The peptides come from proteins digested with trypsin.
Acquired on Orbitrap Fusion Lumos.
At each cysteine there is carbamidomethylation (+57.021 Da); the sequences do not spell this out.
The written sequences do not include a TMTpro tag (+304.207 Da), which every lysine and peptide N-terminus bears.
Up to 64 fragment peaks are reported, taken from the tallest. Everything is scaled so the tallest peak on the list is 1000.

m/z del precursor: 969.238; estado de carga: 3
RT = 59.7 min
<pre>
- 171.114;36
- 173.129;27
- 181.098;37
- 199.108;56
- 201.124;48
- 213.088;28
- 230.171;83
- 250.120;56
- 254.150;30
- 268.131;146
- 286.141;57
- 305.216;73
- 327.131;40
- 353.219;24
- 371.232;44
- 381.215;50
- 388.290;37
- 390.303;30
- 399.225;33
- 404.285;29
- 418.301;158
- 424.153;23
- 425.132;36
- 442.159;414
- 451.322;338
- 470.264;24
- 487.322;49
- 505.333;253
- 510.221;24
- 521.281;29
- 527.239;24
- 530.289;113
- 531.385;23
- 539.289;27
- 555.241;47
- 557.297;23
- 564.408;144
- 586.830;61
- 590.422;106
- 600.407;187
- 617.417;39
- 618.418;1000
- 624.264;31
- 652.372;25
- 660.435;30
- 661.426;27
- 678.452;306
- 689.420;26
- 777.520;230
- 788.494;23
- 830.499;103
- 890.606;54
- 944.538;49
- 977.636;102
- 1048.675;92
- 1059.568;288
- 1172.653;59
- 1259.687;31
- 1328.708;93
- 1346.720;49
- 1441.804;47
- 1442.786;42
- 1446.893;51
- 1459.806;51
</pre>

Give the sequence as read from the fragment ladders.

Precursor m/z = 969.238, charge = 3+, neutral mass = 2904.692 Da.

y fragments, read from the C-terminus, starting with one water and one proton (19.018):
y1 451.322: +432.304 = K(+304.21)
y2 564.408: +113.086 = L/I
y3 678.452: +114.044 = N
y4 777.520: +99.068 = V
y5 890.606: +113.086 = L/I
y6 977.636: +87.030 = S
y7 1048.675: +71.039 = A
y? 1446.893: +398.218 = a gap, left open
MH+ exceeds the last y ion by 1458.81, corresponding to a gap, left open

The b ions, taken from the N-terminus, build up from a proton (1.007):
b1 418.301: +417.294 = L/I with the terminal +304.21
b2 505.333: +87.032 = S
b3 618.418: +113.085 = L/I
b5 830.499: +212.081 = a gap that may be D + P (this step gives no order)
b6 944.538: +114.039 = N
b7 1059.568: +115.030 = D
b8 1172.653: +113.085 = L/I
b9 1259.687: +87.034 = S
b10 1346.720: +87.033 = S
b11 1459.806: +113.086 = L/I

Partial sequence: LSL[212.081]NDLSSL[398.218]ASLVNLK. L = Leu or Ile.

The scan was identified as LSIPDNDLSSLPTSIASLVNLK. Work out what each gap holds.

212.081: PD, 212.080 by calculation
398.218: PTSI, 398.217 by calculation
Peptide mass: 2904.667 Da (calculated).

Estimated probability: 0.99
Labelled peaks: 171.11 = int. PT-CO, 173.13 = int. SI-CO, 181.10 = int. PT-H2O, 199.11 = int. PT, 201.12 = int. SI, 213.09 = int. PD, 268.13 = int. PTS-H2O, 286.14 = int. PTS, 305.22 = intact tag, 327.13 = int. PDN, 371.23 = int. ASLV, 390.30 = a(1), 399.23 = int. SLPT, 418.30 = b(1), 442.16 = int. PDND, 451.32 = y(1), 470.26 = int. PTSIA, 487.32 = b(2)-H2O, 505.33 = b(2), 555.24 = int. PDNDL, 557.30 = int. PTSIAS, 564.41 = y(2), 590.42 = a(3), 600.41 = b(3)-H2O, 618.42 = b(3), 661.43 = y(3)-NH3, 678.45 = y(3), 777.52 = y(4), 830.50 = b(5), 890.61 = y(5), 944.54 = b(6), 977.64 = y(6), 1048.68 = y(7), 1059.57 = b(7), 1172.65 = b(8), 1259.69 = b(9), 1328.71 = b(10)-H2O, 1346.72 = b(10), 1441.80 = b(11)-H2O, 1442.79 = b(11)-NH3, 1446.89 = y(11), 1459.81 = b(11)